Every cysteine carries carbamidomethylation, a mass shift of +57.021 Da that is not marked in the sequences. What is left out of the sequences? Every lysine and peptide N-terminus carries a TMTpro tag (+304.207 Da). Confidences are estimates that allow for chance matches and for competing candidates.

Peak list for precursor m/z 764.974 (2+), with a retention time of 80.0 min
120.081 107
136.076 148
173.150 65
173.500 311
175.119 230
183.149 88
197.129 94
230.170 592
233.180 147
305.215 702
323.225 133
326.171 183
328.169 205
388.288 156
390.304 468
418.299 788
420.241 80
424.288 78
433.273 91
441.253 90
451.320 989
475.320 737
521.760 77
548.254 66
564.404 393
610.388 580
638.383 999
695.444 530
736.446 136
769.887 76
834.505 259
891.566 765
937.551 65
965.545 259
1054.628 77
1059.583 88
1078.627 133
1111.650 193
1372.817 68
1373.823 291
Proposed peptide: IGYPVMIK
Certainty: 0.99
Formula: C60[13C]14H123N11[15N]4O16S; Matched intensity: 73%; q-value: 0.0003; Observed mass: 1527.933 Da; Order not fixed by the main ion series: P4-V5
Ion assignments: 136.076: Imm-Y | 197.129: int. PV | 305.215: intact tag | 328.169: int. PVM | 390.304: a1 | 418.299: b1 | 441.253: int. PVMI | 451.320: y1 | 475.320: b2 | 564.404: y2 | 610.388: a3 | 638.383: b3 | 695.444: y3 | 834.505: b5 | 891.566: y5 | 937.551: a6 | 965.545: b6 | 1054.628: y6 | 1078.627: b7 | 1111.650: y7

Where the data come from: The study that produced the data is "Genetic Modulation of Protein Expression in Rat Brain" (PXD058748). Organism: Rattus norvegicus. Conditions of this sample: material: whole brain. The peptides result from digestion with trypsin. The mass spectrometer used was Orbitrap Fusion, with HCD as the fragmentation method.